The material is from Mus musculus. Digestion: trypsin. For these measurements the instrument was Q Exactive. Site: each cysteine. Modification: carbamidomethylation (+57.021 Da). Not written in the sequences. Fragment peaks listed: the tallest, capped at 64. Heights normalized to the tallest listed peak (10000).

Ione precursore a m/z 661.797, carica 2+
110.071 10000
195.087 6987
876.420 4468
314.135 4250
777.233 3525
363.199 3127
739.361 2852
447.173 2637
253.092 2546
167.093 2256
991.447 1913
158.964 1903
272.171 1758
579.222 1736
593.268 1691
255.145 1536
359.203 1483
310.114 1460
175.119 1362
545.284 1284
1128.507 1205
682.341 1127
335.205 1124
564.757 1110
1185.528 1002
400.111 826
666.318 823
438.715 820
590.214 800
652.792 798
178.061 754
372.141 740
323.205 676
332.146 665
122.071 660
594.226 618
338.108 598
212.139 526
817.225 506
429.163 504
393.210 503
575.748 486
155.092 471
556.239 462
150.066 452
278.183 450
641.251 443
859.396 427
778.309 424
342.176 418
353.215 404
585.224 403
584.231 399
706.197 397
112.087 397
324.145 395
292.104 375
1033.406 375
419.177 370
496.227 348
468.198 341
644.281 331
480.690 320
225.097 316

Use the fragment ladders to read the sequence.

Precursor neutral mass is 1321.579 Da (m/z 661.797, charge state 2+).

Take water plus a proton (19.018) as the start and read the y series from the C-terminus:
y1 175.119: +156.101 = R
y2 272.171: +97.052 = P
y3 359.203: +87.032 = S
y4 545.284: +186.081 = W
y5 682.341: +137.057 = H
y6 739.361: +57.020 = G
y7 876.420: +137.059 = H
y8 991.447: +115.027 = D
y9 1128.507: +137.060 = H
y10 1185.528: +57.021 = G
Mass difference, last y ion to MH+: 137.06 = H

From the N-terminus, the b series, with one proton (1.007) as its origin:
b2 195.087: +194.080 = a gap that could be G + H
b3 332.146: +137.059 = H
b4 447.173: +115.027 = D
b5 584.231: +137.058 = H
b6 641.251: +57.020 = G
b7 778.309: +137.058 = H

The peptide matched here is HGHDHGHWSPR; its mass is calculated as 1321.581 Da.

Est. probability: 0.99
Ion assignments:
175.119	y1
272.171	y2
359.203	y3
545.284	y4
682.341	y5
739.361	y6
876.420	y7
438.715	y7^2
991.447	y8
496.227	y8^2
1128.507	y9
564.757	y9^2
1185.528	y10
593.268	y10^2
195.087	b2
332.146	b3
447.173	b4
584.231	b5
641.251	b6
778.309	b7
255.145	y2-NH3
342.176	y3-NH3
859.396	y7-NH3
556.239	y9-NH3^2
314.135	b3-H2O
429.163	b4-H2O
1033.406	b9-H2O
167.093	a2
419.177	a4
652.792	p-H2O^2
225.097	HD-CO internal
253.092	HD internal
310.114	GHD internal
324.145	HW internal
468.198	GHWS internal
110.071	immonium H
112.087	immonium R-NH3